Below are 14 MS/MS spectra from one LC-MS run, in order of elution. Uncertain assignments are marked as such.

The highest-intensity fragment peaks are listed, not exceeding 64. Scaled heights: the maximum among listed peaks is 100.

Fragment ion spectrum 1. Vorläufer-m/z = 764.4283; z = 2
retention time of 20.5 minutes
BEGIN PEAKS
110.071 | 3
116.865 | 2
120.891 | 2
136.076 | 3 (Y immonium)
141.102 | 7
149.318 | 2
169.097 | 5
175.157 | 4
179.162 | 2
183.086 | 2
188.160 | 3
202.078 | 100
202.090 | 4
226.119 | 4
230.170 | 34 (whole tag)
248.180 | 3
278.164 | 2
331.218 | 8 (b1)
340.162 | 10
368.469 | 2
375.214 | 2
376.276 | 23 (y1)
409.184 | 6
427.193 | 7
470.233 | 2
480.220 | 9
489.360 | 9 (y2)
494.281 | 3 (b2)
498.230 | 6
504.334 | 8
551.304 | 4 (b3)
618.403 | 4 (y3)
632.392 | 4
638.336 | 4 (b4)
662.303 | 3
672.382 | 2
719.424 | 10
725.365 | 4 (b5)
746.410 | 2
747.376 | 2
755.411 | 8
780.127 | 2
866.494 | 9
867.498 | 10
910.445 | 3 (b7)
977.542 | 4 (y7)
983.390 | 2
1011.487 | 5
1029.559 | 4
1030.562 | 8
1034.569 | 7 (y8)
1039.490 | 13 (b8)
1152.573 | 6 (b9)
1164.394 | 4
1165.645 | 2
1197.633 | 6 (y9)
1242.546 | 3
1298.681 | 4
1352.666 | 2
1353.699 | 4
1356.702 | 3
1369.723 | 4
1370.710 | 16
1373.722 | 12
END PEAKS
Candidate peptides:
* [+229.1629]-TYGSSANEIK[+229.1629]	90%

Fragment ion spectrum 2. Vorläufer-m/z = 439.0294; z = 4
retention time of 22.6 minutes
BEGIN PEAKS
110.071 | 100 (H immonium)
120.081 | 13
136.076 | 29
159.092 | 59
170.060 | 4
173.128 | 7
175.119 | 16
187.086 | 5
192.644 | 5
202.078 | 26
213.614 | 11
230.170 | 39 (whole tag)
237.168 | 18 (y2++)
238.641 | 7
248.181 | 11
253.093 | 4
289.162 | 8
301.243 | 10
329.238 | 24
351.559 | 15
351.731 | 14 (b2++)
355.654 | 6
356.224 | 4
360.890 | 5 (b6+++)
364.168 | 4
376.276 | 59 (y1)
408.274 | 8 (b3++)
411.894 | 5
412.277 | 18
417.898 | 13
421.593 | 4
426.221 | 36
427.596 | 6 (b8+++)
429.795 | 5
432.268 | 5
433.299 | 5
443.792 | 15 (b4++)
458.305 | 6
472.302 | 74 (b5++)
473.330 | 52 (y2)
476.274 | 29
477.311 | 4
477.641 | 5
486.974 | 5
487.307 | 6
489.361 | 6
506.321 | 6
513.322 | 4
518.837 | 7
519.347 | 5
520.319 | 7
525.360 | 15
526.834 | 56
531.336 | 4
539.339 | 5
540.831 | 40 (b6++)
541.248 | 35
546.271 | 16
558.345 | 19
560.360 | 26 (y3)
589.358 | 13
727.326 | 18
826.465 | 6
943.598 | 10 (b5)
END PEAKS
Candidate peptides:
* [+229.1629]-K[+229.1629]DLAGHISPK[+229.1629]	99%

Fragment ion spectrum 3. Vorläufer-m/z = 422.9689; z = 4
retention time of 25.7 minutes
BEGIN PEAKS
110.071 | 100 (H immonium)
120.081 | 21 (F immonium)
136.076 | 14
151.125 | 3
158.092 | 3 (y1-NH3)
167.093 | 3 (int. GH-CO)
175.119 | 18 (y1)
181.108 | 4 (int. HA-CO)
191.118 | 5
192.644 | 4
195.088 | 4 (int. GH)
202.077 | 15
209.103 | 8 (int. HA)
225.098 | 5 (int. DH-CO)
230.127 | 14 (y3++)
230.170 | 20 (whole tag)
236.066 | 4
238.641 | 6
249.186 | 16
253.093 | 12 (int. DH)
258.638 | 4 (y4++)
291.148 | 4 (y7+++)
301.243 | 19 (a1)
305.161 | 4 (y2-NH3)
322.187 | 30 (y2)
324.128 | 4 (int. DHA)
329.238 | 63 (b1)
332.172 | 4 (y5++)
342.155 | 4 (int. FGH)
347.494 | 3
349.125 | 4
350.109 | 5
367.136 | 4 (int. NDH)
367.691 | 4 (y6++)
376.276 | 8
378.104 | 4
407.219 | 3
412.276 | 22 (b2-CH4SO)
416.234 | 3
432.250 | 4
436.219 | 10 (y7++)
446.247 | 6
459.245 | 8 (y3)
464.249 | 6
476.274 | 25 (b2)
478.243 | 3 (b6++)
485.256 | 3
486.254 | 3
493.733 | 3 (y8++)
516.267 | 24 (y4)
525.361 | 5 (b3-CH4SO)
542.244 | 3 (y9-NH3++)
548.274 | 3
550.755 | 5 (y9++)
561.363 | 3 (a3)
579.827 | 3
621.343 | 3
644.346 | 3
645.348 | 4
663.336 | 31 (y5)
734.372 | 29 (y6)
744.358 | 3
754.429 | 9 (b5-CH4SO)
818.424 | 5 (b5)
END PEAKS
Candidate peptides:
* [+229.1629]-VM[+15.9949]INDHAFGHFR	99%

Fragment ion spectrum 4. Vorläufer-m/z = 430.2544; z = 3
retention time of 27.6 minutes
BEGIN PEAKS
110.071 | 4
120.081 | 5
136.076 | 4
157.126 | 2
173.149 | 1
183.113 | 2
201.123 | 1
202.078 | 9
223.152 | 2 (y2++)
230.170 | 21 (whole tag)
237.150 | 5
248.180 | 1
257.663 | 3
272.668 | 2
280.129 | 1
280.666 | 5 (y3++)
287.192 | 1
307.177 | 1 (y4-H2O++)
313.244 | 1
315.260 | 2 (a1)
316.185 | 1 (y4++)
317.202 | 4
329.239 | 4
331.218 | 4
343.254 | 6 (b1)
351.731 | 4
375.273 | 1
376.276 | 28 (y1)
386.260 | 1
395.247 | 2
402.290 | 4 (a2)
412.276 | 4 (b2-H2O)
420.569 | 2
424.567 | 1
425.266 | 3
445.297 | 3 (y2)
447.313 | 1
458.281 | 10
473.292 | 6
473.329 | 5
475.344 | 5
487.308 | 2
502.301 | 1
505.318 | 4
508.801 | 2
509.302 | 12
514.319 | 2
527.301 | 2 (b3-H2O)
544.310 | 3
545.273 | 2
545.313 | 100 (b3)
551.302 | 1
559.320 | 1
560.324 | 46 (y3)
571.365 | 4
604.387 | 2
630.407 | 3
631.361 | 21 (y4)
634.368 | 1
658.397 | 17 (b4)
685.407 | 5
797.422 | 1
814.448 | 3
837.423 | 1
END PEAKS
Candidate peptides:
* [+229.1629]-LSDIADS[-18.0106]K[+229.1629]	80%
* [+229.1629]-LSDIAD[-18.0106]SK[+229.1629]	10%

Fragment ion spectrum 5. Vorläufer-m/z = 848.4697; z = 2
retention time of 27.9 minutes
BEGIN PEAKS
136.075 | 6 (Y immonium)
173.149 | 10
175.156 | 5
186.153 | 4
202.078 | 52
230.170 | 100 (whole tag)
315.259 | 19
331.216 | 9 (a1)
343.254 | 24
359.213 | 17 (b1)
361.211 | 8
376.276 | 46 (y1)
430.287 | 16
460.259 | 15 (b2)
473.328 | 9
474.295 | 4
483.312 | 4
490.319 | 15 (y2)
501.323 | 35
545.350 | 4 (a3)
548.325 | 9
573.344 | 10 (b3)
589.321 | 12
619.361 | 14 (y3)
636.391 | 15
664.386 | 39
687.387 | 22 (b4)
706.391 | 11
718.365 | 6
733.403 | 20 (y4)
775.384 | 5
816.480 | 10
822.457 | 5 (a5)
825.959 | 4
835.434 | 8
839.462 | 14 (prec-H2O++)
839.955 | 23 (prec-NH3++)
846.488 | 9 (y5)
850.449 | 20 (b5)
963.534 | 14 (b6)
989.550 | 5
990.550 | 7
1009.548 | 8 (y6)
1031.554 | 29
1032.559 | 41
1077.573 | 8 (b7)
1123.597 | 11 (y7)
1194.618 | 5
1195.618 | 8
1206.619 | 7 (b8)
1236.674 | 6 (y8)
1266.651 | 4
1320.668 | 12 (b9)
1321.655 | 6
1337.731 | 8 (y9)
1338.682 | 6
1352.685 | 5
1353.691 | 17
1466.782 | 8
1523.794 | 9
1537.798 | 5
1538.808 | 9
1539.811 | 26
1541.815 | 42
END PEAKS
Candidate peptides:
* [+229.1629]-ETLNYINENK[+229.1629]	99%

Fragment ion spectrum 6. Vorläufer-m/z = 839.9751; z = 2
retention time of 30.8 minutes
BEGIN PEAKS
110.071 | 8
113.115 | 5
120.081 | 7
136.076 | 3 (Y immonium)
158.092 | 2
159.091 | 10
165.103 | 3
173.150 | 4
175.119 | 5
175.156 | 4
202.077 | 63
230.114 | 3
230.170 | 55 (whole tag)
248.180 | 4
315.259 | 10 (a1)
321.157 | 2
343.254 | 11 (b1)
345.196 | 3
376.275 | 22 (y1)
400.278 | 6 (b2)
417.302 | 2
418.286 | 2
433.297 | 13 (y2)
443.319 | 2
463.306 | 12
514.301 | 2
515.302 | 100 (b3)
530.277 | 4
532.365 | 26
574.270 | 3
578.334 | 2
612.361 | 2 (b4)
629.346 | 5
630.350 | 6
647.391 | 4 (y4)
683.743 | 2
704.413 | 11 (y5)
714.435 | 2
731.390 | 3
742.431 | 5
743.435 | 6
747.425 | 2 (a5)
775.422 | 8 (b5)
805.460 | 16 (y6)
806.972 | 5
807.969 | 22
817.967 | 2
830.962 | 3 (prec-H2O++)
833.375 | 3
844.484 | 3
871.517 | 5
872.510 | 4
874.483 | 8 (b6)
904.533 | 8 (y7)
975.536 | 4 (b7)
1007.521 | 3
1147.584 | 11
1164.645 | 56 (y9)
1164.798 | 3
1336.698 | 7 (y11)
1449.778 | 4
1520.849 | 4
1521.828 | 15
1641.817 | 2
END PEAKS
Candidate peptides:
* [+229.1629]-IGDPYVTGE[+14.0157]AGK[+229.1629]	90%

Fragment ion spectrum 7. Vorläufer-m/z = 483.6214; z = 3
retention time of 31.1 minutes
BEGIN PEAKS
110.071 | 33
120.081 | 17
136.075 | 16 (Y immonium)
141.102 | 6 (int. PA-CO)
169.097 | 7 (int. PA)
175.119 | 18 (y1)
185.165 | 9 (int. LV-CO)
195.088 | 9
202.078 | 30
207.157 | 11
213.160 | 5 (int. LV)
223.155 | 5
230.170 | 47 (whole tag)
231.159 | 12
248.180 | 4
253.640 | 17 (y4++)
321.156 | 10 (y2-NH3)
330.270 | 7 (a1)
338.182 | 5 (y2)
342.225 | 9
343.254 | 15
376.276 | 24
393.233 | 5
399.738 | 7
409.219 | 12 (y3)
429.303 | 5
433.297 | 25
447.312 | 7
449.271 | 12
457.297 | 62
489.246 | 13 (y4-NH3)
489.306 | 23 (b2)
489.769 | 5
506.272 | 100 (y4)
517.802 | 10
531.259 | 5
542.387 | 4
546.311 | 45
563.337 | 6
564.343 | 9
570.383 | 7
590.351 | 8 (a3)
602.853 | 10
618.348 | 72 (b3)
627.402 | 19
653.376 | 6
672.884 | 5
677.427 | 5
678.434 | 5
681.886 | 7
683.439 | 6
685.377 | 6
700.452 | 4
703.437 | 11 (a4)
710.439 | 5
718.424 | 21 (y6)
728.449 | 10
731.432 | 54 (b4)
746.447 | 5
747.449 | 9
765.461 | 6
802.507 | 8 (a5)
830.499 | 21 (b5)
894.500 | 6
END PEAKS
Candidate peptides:
* K[+229.1629]MELVIPAYR	99%

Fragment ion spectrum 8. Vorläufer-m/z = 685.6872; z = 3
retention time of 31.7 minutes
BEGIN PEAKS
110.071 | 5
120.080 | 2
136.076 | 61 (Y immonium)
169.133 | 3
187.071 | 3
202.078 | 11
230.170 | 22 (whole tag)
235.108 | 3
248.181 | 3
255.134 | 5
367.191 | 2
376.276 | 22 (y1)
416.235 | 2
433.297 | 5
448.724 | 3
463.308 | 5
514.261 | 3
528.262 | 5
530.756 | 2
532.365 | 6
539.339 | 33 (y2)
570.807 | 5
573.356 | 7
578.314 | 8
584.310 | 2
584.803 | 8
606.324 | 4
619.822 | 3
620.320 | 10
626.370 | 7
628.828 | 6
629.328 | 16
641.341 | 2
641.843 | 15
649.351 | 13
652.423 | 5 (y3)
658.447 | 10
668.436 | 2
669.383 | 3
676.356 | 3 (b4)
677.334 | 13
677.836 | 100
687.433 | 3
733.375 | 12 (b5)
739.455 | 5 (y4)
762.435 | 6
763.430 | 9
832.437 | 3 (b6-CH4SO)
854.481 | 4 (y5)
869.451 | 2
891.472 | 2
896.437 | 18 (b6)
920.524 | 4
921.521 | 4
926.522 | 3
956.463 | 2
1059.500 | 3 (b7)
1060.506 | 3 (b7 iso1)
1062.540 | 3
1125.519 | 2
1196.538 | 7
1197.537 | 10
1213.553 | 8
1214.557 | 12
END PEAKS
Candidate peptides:
* [+229.1629]-M[+15.9949]VAEGYYAADSIYK[+229.1629]	99%

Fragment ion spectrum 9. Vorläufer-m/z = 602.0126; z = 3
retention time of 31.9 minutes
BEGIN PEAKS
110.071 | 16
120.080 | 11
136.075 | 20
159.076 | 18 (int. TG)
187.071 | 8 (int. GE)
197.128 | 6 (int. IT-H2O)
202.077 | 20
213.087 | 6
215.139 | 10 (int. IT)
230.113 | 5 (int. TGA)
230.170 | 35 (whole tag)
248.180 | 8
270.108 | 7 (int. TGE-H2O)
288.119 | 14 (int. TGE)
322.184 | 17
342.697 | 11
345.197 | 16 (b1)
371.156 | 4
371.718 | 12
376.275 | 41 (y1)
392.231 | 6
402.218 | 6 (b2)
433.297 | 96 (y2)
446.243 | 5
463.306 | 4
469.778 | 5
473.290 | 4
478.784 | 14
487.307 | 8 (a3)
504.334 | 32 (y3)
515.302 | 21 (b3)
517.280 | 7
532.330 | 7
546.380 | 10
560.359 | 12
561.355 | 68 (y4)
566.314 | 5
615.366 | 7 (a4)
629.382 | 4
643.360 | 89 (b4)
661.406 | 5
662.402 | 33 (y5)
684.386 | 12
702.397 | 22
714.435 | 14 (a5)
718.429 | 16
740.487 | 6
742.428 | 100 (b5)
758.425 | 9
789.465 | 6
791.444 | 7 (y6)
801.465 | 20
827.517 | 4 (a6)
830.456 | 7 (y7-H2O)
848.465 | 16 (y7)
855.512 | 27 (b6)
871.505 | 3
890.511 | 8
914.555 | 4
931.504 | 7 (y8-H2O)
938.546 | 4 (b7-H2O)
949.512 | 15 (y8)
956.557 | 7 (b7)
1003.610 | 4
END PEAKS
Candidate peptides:
* [+229.1629]-N[+0.9840]GLQVITGETGAGK[+229.1629]	99%

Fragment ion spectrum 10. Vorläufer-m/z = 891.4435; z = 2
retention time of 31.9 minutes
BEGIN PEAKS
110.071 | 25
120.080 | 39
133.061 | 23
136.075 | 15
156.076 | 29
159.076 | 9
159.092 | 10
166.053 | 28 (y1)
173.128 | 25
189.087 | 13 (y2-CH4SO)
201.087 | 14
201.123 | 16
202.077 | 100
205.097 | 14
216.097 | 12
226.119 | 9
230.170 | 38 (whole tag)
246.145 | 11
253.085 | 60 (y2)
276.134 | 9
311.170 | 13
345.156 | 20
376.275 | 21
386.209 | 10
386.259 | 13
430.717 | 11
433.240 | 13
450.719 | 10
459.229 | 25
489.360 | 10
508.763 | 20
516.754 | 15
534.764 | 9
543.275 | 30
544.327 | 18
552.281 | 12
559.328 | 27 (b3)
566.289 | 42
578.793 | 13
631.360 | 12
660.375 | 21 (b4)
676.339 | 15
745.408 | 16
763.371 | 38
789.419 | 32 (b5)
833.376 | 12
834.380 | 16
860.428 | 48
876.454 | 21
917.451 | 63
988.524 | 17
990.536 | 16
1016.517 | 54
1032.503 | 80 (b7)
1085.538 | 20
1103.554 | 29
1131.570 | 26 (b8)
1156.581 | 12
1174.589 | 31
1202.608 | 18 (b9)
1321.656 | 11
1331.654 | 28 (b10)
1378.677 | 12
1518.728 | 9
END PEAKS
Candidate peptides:
* [+229.1629]-ETVTEENVAEVVSM[+15.9949]	90%

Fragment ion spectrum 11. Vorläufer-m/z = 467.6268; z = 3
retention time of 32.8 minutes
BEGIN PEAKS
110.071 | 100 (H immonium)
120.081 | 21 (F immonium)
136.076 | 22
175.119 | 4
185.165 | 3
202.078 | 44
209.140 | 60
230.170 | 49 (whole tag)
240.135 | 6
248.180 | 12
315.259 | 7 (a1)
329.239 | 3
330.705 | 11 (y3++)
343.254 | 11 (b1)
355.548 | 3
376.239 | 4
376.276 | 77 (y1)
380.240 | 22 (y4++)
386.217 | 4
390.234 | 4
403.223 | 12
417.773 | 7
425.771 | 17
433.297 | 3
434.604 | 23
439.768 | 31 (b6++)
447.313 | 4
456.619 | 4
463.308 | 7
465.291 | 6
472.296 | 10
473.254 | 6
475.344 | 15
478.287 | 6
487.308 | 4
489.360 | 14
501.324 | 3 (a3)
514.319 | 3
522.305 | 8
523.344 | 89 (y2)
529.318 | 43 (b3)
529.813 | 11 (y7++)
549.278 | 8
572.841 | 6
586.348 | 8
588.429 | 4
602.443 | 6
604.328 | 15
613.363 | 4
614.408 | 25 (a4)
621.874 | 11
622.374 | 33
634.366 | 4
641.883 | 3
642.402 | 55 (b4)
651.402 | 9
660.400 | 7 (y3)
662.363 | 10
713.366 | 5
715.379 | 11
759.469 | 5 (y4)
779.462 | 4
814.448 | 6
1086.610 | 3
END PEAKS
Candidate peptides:
* [+229.1629]-IGQ[+0.9840]IVHFK[+229.1629]	95%

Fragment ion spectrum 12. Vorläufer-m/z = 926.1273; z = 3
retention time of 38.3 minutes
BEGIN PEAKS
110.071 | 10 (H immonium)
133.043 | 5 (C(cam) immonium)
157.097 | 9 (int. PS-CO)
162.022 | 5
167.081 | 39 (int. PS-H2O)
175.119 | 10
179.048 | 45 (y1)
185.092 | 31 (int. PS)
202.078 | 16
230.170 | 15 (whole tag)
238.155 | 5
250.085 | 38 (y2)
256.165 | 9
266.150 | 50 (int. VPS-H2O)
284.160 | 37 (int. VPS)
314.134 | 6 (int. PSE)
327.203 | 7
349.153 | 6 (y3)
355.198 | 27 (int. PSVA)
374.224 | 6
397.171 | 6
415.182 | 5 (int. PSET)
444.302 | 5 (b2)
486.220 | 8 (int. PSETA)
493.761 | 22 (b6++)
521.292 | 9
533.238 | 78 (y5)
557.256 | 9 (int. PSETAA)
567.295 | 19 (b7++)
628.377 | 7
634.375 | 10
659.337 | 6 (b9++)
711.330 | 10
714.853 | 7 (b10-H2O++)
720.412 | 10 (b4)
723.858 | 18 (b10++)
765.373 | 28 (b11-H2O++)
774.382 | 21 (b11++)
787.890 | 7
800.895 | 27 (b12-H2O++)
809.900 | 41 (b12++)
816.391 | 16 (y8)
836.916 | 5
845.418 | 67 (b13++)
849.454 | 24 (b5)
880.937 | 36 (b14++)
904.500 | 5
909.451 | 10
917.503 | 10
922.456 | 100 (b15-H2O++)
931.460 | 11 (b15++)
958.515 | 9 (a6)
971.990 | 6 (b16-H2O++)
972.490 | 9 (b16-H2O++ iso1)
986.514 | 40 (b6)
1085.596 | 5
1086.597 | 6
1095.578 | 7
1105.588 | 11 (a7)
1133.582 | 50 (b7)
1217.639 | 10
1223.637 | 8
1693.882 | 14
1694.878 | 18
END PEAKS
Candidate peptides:
* [+229.1629]-TIFEEHFPSETAAATVPSVPSVAC[+57.0215]	99%

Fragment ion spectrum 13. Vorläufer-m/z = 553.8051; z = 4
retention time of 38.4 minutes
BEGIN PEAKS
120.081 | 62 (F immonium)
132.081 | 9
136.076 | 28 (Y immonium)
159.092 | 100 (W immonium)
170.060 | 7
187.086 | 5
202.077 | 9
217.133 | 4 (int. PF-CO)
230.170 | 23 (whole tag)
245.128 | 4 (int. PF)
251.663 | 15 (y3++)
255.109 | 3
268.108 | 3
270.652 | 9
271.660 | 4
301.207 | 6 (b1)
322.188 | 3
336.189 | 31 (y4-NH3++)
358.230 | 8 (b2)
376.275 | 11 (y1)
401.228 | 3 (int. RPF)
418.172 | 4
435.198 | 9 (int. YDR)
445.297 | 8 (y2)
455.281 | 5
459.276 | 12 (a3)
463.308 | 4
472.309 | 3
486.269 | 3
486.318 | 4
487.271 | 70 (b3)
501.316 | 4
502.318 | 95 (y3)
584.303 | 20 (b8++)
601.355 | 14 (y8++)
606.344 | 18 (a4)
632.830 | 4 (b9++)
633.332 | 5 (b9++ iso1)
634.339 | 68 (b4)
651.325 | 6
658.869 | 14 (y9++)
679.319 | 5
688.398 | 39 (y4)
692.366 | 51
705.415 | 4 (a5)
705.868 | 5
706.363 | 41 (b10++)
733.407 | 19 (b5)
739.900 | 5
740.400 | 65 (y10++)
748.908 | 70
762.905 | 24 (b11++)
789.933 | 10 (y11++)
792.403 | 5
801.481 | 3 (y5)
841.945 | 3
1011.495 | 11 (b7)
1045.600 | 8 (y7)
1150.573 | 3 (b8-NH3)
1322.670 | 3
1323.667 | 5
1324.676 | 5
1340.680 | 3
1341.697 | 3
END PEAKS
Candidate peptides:
* [+229.1629]-AGEFVYDRPFLWGS[-18.0106]K[+229.1629]	80%
* something else	20%

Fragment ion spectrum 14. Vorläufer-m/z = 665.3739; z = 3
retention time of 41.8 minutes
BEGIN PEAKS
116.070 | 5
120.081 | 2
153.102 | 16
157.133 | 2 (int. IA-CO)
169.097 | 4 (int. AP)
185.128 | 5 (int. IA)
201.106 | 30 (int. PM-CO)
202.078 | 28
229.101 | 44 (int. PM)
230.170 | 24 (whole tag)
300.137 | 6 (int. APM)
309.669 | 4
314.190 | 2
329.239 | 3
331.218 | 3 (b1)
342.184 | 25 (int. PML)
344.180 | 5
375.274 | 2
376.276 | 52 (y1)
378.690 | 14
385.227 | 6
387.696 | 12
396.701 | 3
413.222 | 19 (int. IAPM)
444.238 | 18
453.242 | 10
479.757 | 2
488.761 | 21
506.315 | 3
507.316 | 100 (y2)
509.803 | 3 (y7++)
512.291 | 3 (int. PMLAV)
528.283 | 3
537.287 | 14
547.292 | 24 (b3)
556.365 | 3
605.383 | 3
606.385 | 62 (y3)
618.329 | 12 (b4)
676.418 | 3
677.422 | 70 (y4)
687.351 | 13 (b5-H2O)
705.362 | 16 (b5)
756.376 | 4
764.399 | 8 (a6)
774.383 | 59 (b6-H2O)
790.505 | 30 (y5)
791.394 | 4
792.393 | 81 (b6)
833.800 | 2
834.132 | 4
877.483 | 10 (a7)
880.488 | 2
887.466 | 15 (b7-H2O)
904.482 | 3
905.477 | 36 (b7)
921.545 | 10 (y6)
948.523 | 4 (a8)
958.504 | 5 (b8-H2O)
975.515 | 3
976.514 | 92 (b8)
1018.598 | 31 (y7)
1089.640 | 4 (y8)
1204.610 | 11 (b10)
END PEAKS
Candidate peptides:
* [+229.1629]-TTDASSIAPMLAVMK[+229.1629]	99%

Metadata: Species sampled: Chryseobacterium sp. P567. The proteins underwent trypsin digestion. MS/MS on Orbitrap Exploris 480, fragmentation by HCD.